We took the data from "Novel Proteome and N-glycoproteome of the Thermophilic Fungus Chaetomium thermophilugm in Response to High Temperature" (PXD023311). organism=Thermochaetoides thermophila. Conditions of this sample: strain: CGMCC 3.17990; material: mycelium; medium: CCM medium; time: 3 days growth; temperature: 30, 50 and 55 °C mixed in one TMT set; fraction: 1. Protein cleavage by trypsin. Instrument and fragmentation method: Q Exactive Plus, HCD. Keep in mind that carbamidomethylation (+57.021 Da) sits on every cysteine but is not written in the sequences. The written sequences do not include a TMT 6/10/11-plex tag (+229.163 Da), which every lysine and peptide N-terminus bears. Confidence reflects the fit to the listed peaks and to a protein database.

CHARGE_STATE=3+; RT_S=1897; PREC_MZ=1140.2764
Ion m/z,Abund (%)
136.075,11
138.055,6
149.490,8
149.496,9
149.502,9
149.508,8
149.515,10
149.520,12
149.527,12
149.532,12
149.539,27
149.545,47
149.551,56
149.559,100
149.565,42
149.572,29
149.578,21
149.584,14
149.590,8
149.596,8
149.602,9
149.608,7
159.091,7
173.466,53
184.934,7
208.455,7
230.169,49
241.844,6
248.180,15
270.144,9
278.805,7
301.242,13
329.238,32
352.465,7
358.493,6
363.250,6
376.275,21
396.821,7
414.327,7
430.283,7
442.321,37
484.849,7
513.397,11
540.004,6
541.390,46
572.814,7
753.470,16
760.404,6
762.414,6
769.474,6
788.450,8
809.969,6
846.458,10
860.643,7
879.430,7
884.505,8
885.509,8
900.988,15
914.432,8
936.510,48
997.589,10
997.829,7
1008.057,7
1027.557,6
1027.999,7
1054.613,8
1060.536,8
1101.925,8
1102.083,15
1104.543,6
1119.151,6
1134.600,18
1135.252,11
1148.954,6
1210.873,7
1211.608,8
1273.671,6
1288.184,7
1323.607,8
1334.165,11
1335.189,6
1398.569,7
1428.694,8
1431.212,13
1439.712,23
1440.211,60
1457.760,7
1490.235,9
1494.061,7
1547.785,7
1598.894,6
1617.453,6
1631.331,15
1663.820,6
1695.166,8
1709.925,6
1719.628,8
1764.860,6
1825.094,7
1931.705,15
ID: unassigned
Neutral mass: 3417.807 Da